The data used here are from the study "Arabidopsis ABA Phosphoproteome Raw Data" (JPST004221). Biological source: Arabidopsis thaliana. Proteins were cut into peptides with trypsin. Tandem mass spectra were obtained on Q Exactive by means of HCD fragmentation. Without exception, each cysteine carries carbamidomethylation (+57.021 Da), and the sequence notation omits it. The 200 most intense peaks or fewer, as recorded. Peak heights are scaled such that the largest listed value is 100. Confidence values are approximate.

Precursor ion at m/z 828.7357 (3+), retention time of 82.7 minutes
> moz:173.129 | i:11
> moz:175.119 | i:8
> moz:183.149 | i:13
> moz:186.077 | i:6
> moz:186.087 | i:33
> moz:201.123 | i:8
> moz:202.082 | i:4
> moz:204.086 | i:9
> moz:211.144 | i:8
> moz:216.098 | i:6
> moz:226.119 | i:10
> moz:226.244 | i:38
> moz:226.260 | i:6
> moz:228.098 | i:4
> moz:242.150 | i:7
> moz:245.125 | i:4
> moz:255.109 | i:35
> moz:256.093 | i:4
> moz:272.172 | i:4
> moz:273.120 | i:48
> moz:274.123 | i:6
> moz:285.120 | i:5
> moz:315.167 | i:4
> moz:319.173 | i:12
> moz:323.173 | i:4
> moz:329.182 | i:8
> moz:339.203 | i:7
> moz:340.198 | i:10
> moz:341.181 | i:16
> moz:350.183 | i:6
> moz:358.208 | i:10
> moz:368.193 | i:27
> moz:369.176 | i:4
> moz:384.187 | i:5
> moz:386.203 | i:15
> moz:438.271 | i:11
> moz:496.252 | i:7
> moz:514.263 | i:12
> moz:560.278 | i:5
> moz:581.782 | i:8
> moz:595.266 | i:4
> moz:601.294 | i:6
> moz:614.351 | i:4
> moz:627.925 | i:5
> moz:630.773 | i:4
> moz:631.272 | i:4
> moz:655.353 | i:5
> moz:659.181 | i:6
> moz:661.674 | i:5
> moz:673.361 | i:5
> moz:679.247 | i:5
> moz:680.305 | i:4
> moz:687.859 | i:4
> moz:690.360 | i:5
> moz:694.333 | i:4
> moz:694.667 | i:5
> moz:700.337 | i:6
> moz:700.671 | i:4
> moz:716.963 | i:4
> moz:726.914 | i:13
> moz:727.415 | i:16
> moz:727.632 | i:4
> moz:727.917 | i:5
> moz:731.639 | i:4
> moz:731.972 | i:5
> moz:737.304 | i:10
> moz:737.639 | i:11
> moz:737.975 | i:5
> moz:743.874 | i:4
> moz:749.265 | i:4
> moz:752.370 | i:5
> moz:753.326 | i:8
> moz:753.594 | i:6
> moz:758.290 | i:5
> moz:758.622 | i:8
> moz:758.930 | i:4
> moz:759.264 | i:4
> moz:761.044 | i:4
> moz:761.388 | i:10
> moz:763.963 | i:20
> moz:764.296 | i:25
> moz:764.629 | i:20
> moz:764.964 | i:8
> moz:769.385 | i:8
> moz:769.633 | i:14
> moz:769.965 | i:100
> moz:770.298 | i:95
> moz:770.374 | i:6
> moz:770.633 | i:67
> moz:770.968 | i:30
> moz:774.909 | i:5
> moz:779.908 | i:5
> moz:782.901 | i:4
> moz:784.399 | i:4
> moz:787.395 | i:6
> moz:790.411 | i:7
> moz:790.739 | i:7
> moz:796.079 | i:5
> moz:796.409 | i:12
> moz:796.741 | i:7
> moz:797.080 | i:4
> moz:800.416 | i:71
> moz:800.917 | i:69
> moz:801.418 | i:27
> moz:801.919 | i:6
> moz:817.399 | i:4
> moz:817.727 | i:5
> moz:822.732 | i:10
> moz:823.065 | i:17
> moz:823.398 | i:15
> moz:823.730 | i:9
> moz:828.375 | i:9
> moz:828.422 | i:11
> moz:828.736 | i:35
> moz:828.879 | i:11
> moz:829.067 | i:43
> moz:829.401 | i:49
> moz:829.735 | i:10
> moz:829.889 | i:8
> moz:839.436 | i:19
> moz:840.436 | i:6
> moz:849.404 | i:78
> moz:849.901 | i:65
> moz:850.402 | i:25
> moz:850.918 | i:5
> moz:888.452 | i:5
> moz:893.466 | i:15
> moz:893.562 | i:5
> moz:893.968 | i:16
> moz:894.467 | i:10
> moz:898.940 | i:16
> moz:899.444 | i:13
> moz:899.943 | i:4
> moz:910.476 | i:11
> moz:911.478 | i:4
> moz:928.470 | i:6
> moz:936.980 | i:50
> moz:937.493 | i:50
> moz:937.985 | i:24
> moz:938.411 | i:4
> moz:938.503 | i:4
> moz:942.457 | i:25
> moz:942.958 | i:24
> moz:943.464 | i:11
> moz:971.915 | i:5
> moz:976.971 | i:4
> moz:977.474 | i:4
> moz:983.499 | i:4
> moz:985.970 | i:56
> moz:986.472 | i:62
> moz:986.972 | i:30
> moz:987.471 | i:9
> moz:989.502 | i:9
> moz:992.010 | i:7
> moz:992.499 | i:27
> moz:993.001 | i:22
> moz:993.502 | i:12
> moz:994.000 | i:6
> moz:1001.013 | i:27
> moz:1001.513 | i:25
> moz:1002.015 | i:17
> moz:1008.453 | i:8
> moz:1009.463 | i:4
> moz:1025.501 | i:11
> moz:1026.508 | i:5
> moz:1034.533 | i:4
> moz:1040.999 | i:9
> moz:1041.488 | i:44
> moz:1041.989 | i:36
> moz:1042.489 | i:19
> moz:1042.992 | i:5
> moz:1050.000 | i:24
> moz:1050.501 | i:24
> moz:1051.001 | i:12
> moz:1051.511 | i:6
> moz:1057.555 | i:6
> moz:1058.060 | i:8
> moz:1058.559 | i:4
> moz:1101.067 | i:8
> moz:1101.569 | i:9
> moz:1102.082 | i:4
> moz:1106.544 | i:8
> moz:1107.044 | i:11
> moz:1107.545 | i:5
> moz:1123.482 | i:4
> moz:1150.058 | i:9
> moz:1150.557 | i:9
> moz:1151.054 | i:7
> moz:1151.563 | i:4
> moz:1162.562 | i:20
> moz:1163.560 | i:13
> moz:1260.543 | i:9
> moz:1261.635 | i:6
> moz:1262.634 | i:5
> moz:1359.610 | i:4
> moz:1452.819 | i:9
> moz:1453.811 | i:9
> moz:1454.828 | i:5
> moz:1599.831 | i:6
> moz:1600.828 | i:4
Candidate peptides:
  ANSLQSSVPQLVHDAPS(ph)PAVSGSR, 0.85
  ANSLQSSVPQLVHDAPSPAVS(ph)GSR, 0.15
Modifications: phosphorylation on S17
Theoretical neutral mass: 2483.1806 Da
Backbone bonds with an ion: 14 of 23
Taxon: Arabidopsis thaliana
Stretches of unproven order: A1-N2, P9-L11, A15-S17, P18-S21, G22-S23
Marked peaks (first sequence): 173.13 (internal SL-CO), 175.12 (y1), 186.09 (b2), 201.12 (internal SL), 202.08 (internal NS), 216.10 (internal QS), 226.12 (internal PQ), 242.15 (internal LQ), 245.13 (a3), 255.11 (b3-H2O), 256.09 (b3-NH3), 273.12 (b3), 274.12 (b3+i), 315.17 (internal NSL), 319.17 (y3), 329.18 (internal SLQ), 339.20 (internal PQL), 358.21 (a4), 368.19 (b4-H2O), 369.18 (b4-NH3), 386.20 (b4), 438.27 (internal VPQL), 496.25 (b5-H2O), 514.26 (b5), 581.78 (y12-H3PO4(2+)), 601.29 (b6), 630.77 (y12(2+)), 631.27 (y12(2+)+i), 655.35 (y7-H2O), 673.36 (y7), 680.31 (y13(2+)), 687.86 (y14-H3PO4(2+)), 690.36 (internal PQLVHD), 769.39 (b8-H2O), 770.37 (b8-NH3), 787.40 (b8), 796.08 (parent-H3PO4(3+)), 796.41 (parent-H3PO4(3+)+i), 796.74 (parent-H3PO4(3+)+2i), 797.08 (parent-H3PO4(3+)+3i), 800.42 (y16-H3PO4(2+)), 800.92 (y16-H3PO4(2+)+i), 801.42 (y16-H3PO4(2+)+2i), 801.92 (y16-H3PO4(2+)+3i), 822.73 (parent-H2O(3+)), 823.07 (parent-NH3(3+)), 823.40 (parent-NH3(3+)+i), 823.73 (parent-NH3(3+)+2i), 828.74 (parent(3+)), 829.07 (parent(3+)+i), 829.40 (parent(3+)+2i), 829.74 (parent(3+)+3i), 839.44 (y9-H3PO4), 840.44 (y9-H3PO4+i), 849.40 (y16(2+)), 849.90 (y16(2+)+i), 850.40 (y16(2+)+2i), 893.47 (y18-H3PO4(2+)), 893.97 (y18-H3PO4(2+)+i), 894.47 (y18-H3PO4(2+)+2i), 898.94 (y17(2+)), 899.44 (y17(2+)+i), 899.94 (y17(2+)+2i), 910.48 (y10-H3PO4), 911.48 (y10-H3PO4+i), 936.98 (y19-H3PO4(2+)), 942.46 (y18(2+)), 942.96 (y18(2+)+i), 943.46 (y18(2+)+2i), 976.97 (y19-H2O(2+)), 977.47 (y19-H2O(2+)+i), 985.97 (y19(2+)), 986.47 (y19(2+)+i), 986.97 (y19(2+)+2i), 987.47 (y19(2+)+3i), 1001.01 (y20-H3PO4(2+)), 1001.51 (y20-H3PO4(2+)+i), 1002.02 (y20-H3PO4(2+)+2i), 1008.45 (y10), 1009.46 (y10+i), 1025.50 (y11-H3PO4), 1026.51 (y11-H3PO4+i), 1034.53 (b21-H3PO4(2+)), 1041.00 (y20-H2O(2+)), 1041.49 (y20-NH3(2+)), 1041.99 (y20-NH3(2+)+i), 1042.49 (y20-NH3(2+)+2i), 1042.99 (y20-NH3(2+)+3i), 1050.00 (y20(2+)), 1050.50 (y20(2+)+i), 1051.00 (y20(2+)+2i), 1051.51 (y20(2+)+3i), 1057.56 (y21-H3PO4(2+)), 1058.06 (y21-H3PO4(2+)+i), 1058.56 (y21-H3PO4(2+)+2i), 1101.07 (y22-H3PO4(2+)), 1101.57 (y22-H3PO4(2+)+i), 1106.54 (y21(2+)), 1107.04 (y21(2+)+i), 1107.55 (y21(2+)+2i), 1123.48 (y11), 1150.06 (y22(2+)), 1150.56 (y22(2+)+i), 1151.05 (y22(2+)+2i), 1151.56 (y22(2+)+3i), 1162.56 (y12-H3PO4), 1163.56 (y12-H3PO4+i), 1260.54 (y12), 1261.64 (y13-H3PO4), 1262.63 (y13-H3PO4+i), 1359.61 (y13), 1599.83 (y16-H3PO4), 1600.83 (y16-H3PO4+i)